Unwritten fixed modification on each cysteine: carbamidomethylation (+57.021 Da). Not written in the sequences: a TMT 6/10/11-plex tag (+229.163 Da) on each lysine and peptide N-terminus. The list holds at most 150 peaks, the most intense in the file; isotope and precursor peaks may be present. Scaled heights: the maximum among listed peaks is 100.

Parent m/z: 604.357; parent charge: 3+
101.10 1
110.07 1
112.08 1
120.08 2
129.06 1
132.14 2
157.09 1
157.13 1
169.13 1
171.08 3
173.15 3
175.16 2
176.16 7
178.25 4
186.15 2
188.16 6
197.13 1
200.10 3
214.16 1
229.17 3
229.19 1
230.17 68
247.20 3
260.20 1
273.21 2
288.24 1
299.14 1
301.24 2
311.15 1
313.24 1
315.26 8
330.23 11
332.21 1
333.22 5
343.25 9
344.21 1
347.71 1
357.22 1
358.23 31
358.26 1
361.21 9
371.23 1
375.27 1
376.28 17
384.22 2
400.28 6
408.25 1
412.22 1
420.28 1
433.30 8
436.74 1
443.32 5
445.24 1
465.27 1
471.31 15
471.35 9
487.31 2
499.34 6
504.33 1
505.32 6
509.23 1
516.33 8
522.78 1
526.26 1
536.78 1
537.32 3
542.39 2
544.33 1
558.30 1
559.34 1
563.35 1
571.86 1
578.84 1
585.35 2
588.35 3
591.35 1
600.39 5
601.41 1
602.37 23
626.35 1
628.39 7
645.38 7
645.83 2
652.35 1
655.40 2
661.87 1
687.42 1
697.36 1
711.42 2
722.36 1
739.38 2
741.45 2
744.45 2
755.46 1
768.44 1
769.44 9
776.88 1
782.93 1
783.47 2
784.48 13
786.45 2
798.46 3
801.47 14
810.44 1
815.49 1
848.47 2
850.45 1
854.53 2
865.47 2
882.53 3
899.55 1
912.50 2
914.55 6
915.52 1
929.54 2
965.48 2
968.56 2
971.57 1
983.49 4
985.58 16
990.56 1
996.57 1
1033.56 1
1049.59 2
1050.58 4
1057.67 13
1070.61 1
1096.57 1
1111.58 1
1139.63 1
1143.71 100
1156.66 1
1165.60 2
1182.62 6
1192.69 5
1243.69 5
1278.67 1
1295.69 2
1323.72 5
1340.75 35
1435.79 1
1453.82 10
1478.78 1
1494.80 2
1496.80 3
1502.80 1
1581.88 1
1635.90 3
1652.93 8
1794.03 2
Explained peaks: [(230.17, "cleaved tag"), (299.14, "internal PSGG"), (330.23, "a1"), (358.23, "b1"), (371.23, "y4-NH3²⁺"), (376.28, "y1"), (408.25, "y5²⁺"), (412.22, "internal PSGGL"), (443.32, "a2"), (465.27, "y6²⁺"), (471.31, "b2"), (487.31, "y2-H2O"), (505.32, "y2"), (526.26, "internal PSGGLN"), (578.84, "y9²⁺"), (602.37, "y3"), (655.40, "b4"), (661.87, "y11-H2O²⁺"), (741.45, "y4-NH3"), (769.44, "b6"), (798.46, "y5-NH3"), (815.49, "y5"), (854.53, "a7"), (882.53, "b7"), (912.50, "y6-NH3"), (929.54, "y6"), (996.57, "b8"), (1139.63, "y9-NH3"), (1156.66, "y9"), (1243.69, "y10"), (1323.72, "y11-NH3"), (1340.75, "y11"), (1435.79, "b12"), (1453.82, "y12")]
ID: QLPSGGLNGRPEK
Assignment confidence: 0.99
Alternative assignments: none found
Modifications: only the fixed ones
Elemental formula: C73[13C]8H137N21[15N]2O23
Calculated monoisotopic mass: 1810.0467 Da
Bond coverage: 10 of 12
Source protein: Geranylgeranyl transferase type-2 subunit beta (RABGGTB, P53611)
Residues: 223-235

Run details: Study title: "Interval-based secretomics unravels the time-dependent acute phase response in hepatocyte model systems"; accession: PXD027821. Sample species: Homo sapiens. Conditions of this sample: material: secretome (cell culture supernatant). Protease for the digest: trypsin. Instrument used: Q Exactive.